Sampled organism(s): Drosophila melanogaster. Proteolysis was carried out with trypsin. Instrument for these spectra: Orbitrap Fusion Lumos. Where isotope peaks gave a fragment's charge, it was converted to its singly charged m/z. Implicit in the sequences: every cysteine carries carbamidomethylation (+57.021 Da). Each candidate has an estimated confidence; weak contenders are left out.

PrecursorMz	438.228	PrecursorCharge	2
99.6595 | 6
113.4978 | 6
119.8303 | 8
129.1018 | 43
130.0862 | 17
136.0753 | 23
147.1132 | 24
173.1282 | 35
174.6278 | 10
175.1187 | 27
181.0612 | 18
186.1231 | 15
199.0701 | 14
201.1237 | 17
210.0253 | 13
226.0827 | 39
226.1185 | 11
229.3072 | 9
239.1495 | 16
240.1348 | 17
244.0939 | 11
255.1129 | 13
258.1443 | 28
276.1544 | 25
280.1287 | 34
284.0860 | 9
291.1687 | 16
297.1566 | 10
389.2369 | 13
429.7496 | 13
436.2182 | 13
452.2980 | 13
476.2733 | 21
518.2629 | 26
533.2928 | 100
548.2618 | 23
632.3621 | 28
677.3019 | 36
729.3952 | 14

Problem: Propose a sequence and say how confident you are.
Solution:
#1 ENVGSLEK - very strong, 99%

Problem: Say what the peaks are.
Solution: y5 at 533.29, y1-H2O at 129.10, b2-H2O at 226.08, y6 at 632.36, y2-H2O at 258.14, y2 at 276.15, y1 at 147.11, y4 at 476.27, y1-NH3 at 130.09, y3 at 389.24, b2 at 244.09

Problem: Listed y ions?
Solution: y1, y2, y3, y4, y5 and y6.

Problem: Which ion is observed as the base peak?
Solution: Peak m/z 533.2928 -> y5: the last 5 residues (GSLEK), charge 1+.

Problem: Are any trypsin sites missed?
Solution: The peptide contains none.

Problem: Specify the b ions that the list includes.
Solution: b2.